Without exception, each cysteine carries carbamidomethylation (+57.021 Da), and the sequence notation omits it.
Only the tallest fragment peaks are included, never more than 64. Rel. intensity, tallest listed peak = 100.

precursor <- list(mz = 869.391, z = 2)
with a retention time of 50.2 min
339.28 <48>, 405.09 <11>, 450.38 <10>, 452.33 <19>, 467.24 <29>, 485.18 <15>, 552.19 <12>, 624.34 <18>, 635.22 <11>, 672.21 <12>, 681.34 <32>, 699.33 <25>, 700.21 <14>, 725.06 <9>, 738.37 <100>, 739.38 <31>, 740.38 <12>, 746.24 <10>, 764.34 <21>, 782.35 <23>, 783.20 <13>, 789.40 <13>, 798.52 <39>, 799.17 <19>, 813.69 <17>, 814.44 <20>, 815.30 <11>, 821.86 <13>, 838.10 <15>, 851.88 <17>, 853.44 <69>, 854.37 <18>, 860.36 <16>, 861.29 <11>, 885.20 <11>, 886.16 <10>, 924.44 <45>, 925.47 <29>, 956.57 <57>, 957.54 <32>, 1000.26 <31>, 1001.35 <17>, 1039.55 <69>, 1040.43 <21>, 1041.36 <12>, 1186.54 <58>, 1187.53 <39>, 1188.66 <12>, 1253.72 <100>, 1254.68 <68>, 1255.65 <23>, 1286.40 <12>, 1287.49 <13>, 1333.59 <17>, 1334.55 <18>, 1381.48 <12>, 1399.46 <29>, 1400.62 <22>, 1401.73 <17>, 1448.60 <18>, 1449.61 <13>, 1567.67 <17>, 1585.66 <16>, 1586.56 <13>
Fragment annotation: 339.28 -> y3, 452.33 -> y4, 624.34 -> y6, 681.34 -> y7, 738.37 -> y8, 853.44 -> y9, 924.44 -> y10, 1039.55 -> y11, 1186.54 -> y12, 1333.59 -> y13, 1448.60 -> y14, 725.06 -> y14 2+, 798.52 -> y15 2+, 405.09 -> b4, 552.19 -> b5, 699.33 -> b6, 814.44 -> b7, 885.20 -> b8, 1000.26 -> b9, 1286.40 -> b13, 1399.46 -> b14, 1585.66 -> b16, 1381.48 -> b14-H2O, 1567.67 -> b16-H2O, 860.36 -> parent-H2O 2+, 700.21 -> b6 isotope, 739.38 -> y8 isotope, 815.30 -> b7 isotope, 854.37 -> y9 isotope, 925.47 -> y10 isotope, 1001.35 -> b9 isotope, 1040.43 -> y11 isotope, 1187.53 -> y12 isotope, 1334.55 -> y13 isotope, 1400.62 -> b14 isotope, 1449.61 -> y14 isotope, 1586.56 -> b16 isotope
Call: AAFDM(+15.99)FDADGGGDISVK(+6.02) (confident)
Molecular formula: C68[13C]6H110N18O28S
Matched intensity: 62%
Organism: Mus musculus
Stretches of unproven order: G12-D13, S15-V16

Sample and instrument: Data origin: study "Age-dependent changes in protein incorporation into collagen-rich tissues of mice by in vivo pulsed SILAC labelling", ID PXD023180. The sample derives from Mus musculus. Conditions of this sample: treatment: pulsed SILAC heavy lysine diet. Enzymatic digestion was performed using trypsin. The fragmentation method was CID. Fragment masses are of low resolution, good to about 0.5 m/z.